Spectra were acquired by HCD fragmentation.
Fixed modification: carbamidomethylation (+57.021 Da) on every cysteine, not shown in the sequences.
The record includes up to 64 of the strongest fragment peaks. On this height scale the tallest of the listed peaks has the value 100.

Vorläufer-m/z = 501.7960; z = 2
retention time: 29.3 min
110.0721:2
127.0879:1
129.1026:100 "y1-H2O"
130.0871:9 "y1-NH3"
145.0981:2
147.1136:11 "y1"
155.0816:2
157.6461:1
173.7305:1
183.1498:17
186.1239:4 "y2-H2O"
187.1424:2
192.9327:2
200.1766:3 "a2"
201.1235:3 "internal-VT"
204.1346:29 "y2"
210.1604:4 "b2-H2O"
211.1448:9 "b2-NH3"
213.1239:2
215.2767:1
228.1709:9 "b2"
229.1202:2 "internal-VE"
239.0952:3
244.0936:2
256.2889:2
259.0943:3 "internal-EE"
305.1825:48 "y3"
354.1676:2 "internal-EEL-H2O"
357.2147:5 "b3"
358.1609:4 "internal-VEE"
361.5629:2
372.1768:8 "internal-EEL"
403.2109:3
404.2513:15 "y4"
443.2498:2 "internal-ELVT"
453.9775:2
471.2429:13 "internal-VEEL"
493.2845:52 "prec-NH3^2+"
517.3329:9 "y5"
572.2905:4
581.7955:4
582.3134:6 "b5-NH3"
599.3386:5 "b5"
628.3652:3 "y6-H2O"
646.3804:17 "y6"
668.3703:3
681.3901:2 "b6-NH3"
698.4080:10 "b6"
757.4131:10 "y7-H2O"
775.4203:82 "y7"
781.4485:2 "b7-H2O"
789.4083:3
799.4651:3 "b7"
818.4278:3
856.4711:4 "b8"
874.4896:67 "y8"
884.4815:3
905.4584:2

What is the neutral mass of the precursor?
1001.577 Da, i.e. (m/z − 1.00728) × 2.

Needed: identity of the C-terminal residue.
Lysine, written K.

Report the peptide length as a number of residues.
Length: 9 residues.

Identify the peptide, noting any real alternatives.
{"KVEELVTGK": "confident"}

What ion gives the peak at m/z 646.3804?
The ion at m/z 646.3804 is y6, corresponding to the last 6 residues (ELVTGK), charge 1+.

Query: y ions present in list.
y1, y2, y3, y4, y5, y6, y7 and y8.

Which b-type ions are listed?
b2, b3, b5, b6, b7 and b8.